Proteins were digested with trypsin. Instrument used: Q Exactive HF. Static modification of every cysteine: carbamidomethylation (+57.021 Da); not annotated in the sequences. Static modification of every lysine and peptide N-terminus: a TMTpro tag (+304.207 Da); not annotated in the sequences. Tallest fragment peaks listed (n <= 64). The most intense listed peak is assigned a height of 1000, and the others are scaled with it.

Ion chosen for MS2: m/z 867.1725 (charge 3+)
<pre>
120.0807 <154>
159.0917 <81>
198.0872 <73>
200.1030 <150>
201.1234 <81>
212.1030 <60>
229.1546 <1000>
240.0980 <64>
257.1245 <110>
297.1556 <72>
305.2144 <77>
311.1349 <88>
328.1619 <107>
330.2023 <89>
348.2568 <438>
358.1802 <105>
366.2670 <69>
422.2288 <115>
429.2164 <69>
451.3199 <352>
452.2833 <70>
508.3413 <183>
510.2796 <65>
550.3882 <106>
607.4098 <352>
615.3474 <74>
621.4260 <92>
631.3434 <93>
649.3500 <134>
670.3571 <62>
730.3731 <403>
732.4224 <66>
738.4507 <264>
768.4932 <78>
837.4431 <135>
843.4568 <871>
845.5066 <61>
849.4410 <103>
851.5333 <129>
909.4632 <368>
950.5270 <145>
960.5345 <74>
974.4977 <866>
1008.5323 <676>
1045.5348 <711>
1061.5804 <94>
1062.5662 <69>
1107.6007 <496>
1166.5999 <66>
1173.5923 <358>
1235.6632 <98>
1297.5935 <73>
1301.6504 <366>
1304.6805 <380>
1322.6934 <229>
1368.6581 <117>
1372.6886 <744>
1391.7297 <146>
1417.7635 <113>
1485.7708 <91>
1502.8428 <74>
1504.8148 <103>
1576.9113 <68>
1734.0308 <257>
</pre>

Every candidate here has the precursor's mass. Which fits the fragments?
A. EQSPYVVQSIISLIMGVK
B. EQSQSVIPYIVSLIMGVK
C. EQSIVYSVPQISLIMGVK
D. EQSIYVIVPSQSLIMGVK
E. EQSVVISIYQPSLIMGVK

Which one? A, EQSPYVVQSIISLIMGVK. Ion types: b and y; matched: 11 for A, 6 for B, 6 for C, 6 for D and 6 for E.

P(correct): 0.99
Assigned peaks: 1008.5323 (b6), 1107.6007 (b7), 1304.6805 (b9-H2O), 909.4632 (b5), 607.4098 (y3), 451.3199 (y1), 738.4507 (y4), 1322.6934 (b9), 649.3500 (b3), 851.5333 (y5), 1417.7635 (b10-H2O), 550.3882 (y2), 1235.6632 (b8), 631.3434 (b3-H2O), 305.2144 (whole tag)